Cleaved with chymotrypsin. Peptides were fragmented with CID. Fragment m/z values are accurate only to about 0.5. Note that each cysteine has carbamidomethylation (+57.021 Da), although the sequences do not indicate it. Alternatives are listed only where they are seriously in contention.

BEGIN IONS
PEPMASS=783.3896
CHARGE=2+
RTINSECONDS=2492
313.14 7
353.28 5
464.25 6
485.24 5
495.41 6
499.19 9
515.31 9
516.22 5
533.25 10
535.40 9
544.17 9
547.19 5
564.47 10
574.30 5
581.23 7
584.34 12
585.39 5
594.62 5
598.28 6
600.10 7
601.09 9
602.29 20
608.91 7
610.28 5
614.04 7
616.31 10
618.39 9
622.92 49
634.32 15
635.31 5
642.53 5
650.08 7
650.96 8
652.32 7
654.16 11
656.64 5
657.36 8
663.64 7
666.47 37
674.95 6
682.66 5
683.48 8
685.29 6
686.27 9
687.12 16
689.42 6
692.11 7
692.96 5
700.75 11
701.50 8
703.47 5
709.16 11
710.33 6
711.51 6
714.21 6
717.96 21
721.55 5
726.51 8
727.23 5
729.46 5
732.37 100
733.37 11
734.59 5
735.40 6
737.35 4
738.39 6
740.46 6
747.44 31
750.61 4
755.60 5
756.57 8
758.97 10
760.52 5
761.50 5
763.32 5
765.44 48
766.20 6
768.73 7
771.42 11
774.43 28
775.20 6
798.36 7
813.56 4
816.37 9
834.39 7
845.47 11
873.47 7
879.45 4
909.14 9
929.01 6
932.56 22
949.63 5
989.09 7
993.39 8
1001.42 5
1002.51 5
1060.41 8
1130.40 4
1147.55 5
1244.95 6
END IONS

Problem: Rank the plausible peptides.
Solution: SFSPSQSLPASHAHL [confident]

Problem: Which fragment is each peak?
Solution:
- b6-H2O, 616.31
- y12++, 622.92
- b6, 634.32
- y6, 635.31
- y13-H2O++, 657.36
- y13++, 666.47
- b14++, 717.96
- y7, 732.37
- y7 isotope, 733.37
- p-H2O++, 774.43
- b8-H2O, 816.37
- b8, 834.39
- y8, 845.47
- y9, 932.56
- y11, 1147.55

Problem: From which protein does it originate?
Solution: Alpha-2-macroglobulin (A2M, P01023), residues 571 to 585.

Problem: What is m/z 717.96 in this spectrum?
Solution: m/z 717.96 is b14++: the first 14 residues (SFSPSQSLPASHAH), charge 2+.

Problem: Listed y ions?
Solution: y6, y7, y8, y9, y11, y12 and y13.

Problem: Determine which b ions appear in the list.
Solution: b6, b8 and b14.